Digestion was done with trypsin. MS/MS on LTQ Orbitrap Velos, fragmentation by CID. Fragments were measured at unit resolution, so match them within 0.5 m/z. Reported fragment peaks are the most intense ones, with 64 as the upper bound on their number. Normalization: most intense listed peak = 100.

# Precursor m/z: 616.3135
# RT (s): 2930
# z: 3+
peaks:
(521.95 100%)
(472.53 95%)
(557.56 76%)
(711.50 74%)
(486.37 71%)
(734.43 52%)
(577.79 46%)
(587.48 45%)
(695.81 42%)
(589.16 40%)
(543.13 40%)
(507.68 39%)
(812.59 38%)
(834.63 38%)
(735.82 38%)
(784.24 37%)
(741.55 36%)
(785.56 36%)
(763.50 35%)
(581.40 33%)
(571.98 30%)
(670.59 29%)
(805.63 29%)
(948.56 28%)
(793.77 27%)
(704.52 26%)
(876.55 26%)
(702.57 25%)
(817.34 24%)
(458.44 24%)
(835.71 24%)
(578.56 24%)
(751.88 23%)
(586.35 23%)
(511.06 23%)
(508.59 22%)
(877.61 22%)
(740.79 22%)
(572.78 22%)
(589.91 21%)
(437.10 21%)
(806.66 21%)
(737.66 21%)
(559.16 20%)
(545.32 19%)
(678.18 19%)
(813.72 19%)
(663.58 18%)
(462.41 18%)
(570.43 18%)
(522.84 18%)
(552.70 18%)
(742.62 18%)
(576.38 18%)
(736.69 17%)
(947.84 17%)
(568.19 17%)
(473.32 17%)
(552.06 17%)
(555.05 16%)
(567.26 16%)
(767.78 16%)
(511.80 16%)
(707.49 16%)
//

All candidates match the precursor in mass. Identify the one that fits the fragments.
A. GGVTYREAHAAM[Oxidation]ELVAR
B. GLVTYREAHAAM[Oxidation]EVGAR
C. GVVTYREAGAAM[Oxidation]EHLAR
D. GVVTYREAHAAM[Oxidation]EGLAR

A
Matched b and y ions stand at 15 for A, 1 for B, 5 for C and 11 for D.

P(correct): 98%
Peak identities: 458.44 [y4+], 587.48 [y5+ +E], 734.43 [y6+ +M[Oxidation]], 805.63 [y7+ +A], 876.55 [y8+ +A], 507.68 [y9++ +H], 543.13 [y10++ +A], 763.50 [b7+], 834.63 [b8+ +A], 486.37 [b9++ +H], 521.95 [b10++ +A], 557.56 [b11++ +A], 695.81 [b13++ +M[Oxidation]E], 751.88 [b14++ +L], 835.71 [b8+ 13C]